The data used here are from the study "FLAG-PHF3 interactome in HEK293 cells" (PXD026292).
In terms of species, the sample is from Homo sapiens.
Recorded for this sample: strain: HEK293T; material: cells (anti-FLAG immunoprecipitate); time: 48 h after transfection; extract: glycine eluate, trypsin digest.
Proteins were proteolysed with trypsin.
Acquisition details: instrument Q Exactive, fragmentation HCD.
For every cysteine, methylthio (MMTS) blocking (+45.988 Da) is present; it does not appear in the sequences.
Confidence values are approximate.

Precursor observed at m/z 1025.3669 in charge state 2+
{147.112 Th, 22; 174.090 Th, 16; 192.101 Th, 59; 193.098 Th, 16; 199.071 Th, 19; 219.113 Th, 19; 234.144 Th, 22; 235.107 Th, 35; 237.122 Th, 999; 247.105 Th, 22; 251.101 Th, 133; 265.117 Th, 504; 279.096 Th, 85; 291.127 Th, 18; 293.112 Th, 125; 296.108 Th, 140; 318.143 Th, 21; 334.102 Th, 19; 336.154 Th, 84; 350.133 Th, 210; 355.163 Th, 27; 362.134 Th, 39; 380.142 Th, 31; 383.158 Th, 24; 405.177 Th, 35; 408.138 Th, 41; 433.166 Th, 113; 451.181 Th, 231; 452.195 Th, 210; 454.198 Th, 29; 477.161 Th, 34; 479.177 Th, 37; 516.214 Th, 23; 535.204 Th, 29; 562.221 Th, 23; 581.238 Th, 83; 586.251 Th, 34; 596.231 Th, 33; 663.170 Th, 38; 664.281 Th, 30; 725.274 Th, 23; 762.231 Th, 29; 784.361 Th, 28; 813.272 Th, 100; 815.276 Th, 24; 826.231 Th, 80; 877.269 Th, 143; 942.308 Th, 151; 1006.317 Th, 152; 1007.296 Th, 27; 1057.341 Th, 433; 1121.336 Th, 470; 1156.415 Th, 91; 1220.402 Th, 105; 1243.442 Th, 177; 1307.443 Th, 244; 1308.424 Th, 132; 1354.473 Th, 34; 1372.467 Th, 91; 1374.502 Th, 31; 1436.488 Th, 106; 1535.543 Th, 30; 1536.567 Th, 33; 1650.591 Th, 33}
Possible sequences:
1. TYADYESVN(deam)ECM(ox)EGVCK 95%
Chemical formula: C82H124N18O33S5
Theoretical neutral mass: 2048.7182 Da
Explained intensity: 84%
Taxon: Homo sapiens
Residues the ladder does not order: T1-Y2, C11-M12, G14-V15
Fragment assignments: 147.112 is y_1 | 235.107 is internal YA | 237.122 is a_2 | 247.105 is b_2-H2O | 251.101 is internal DY-CO | 265.117 is b_2 | 279.096 is internal DY | 293.112 is internal YE | 296.108 is y_2 | 318.143 is b_3-H2O | 334.102 is internal M(ox)EG | 336.154 is b_3 | 350.133 is internal YAD | 362.134 is internal YES-H2O | 380.142 is internal YES | 408.138 is internal DYE | 433.166 is b_4-H2O | 451.181 is b_4 | 452.195 is y_4 | 479.177 is internal ADYE | 581.238 is y_5 | 596.231 is b_5-H2O | 725.274 is b_6-H2O | 813.272 is y_7-CH4SO | 877.269 is y_7 | 942.308 is y_8-CH4SO | 1006.317 is y_8 | 1057.341 is y_9-CH4SO | 1121.336 is y_9 | 1156.415 is b_10-NH3 | 1220.402 is y_10 | 1243.442 is y_11-CH4SO | 1307.443 is y_11 | 1436.488 is y_12 | 1535.543 is y_13-CH4SO